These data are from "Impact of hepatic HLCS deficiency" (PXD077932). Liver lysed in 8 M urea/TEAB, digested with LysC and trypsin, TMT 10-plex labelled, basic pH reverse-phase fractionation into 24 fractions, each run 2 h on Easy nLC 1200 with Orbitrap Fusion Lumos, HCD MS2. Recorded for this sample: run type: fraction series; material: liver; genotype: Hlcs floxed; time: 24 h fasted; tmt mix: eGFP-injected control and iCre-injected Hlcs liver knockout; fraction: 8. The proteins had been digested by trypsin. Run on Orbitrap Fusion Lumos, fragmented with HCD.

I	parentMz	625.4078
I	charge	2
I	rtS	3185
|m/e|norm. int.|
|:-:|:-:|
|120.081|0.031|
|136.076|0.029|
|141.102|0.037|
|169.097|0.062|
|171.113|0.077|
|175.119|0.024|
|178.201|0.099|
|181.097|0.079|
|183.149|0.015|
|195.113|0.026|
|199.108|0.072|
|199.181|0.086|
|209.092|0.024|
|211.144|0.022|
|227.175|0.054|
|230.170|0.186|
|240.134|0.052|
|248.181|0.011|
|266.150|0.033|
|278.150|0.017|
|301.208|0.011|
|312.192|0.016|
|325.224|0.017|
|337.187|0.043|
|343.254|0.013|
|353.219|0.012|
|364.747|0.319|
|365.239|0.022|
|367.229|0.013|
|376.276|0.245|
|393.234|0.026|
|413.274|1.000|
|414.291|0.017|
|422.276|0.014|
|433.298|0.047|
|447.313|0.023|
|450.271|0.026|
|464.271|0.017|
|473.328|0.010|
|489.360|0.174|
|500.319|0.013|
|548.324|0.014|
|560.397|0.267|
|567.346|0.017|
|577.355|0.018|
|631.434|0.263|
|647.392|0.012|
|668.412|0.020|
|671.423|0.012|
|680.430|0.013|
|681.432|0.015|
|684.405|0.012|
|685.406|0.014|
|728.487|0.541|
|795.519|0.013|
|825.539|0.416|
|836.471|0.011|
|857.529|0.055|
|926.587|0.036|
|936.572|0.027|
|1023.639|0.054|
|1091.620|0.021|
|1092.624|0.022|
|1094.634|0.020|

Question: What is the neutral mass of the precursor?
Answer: In daltons, 1248.801, from (m/z − 1.00728) × 2.

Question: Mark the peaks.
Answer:
m/z 141.102: internal PA-CO
m/z 169.097: internal PA
m/z 171.113: internal PT-CO
m/z 181.097: internal PT-H2O
m/z 183.149: internal LP-CO
m/z 195.113: internal PP
m/z 199.108: internal PT
m/z 199.181: a2
m/z 211.144: internal LP
m/z 227.175: b2
m/z 230.170: whole tag
m/z 240.134: internal PAA
m/z 266.150: internal PPA
m/z 312.192: internal LPT
m/z 337.187: internal PPAA
m/z 353.219: internal PAAL
m/z 364.747: y5²⁺
m/z 376.276: y1
m/z 413.274: y6²⁺
m/z 450.271: internal PPAAL
m/z 489.360: y2
m/z 560.397: y3
m/z 631.434: y4
m/z 728.487: y5
m/z 825.539: y6
m/z 926.587: y7
m/z 1023.639: y8

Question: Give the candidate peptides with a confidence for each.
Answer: ILPTPPAALK(tmt) (confidence 0.99)

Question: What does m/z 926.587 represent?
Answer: m/z 926.587: y7, the last 7 residues (TPPAALK), charge 1+.

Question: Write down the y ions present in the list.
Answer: y1, y2, y3, y4, y5, y6, y7 and y8.